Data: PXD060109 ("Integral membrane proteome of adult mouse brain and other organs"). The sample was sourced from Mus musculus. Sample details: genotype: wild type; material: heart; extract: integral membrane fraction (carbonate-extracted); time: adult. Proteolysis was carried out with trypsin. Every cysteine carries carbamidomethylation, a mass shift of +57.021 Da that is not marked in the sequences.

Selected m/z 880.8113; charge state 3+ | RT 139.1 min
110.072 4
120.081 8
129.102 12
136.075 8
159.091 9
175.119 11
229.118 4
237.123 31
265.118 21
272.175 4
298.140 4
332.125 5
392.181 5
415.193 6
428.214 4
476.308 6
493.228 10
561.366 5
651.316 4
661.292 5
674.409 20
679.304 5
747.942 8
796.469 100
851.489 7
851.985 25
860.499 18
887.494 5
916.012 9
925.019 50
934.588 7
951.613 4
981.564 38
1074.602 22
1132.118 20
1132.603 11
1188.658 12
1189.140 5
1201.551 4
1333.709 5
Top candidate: TYLDWLEQPFPEAVPSLRPLLR
Confidence: 99%
Mods: none
Error: +0.3 ppm
Explained intensity: 88%
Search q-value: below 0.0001
Species: Mus musculus
Neutral mass: 2639.412 Da
Residues the ladder does not order: T1-Y2, P11-E12, A13-V14, P15-L21
Peak labels:
ion	m/z
y14++	796.47
y16++	925.02
y17++	981.56
a2	237.12
y15-NH3++	851.99
y18++	1074.60
b2	265.12
y19++	1132.12
y12++	674.41
y15++	860.50
y20++	1188.66
y1	175.12
b4	493.23
W immonium	159.09
y16-H2O++	916.01
Y immonium	136.08
y13++	747.94
F immonium	120.08
y15-H2O++	851.49
y8-NH3	934.59
y8++	476.31
y10++	561.37
b5-H2O	661.29
internal YLD	392.18
b5	679.30
y8	951.61
a5	651.32
internal LD	229.12
internal PEA	298.14